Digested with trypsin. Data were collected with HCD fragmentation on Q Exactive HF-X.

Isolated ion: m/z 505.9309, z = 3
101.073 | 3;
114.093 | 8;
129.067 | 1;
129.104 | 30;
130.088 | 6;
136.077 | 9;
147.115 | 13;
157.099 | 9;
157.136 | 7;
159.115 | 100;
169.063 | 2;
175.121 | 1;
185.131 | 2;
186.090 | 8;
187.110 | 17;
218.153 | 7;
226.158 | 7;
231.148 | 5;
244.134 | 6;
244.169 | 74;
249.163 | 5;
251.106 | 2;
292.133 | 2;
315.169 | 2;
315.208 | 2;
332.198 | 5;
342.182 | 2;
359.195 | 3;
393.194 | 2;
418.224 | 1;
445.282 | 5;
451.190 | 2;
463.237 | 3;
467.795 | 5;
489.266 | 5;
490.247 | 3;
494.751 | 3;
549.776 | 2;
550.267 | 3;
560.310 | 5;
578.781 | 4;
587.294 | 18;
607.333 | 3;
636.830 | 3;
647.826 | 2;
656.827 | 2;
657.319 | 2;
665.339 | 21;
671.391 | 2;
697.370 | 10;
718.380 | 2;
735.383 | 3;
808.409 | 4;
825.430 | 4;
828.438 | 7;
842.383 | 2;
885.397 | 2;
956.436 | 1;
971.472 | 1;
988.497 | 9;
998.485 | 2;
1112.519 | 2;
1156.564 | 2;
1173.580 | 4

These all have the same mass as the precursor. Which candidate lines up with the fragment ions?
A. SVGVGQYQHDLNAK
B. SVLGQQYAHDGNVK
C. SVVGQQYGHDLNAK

Option A.

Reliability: near certain
Labelled peaks: 101.07: imm. Q; 129.10: y1-H2O; 130.09: y1-NH3; 136.08: imm. Y; 147.12: y1; 157.10: int. VG; 159.12: a2; 186.09: int. GQ; 187.11: b2; 218.15: y2; 244.13: b3; 292.13: int. QY; 315.17: y3-NH3; 332.20: y3; 342.18: int. GVGQ; 445.28: y4; 494.75: y8^2; 549.78: y9-H2O^2; 550.27: y9-NH3^2; 560.31: y5; 578.78: y10-NH3^2; 587.29: y10^2; 636.83: y11^2; 656.83: y12-NH3^2; 665.34: y12^2; 697.37: y6; 808.41: y7-NH3; 825.43: y7; 971.47: y8-NH3; 988.50: y8; 1156.56: y10-NH3; 1173.58: y10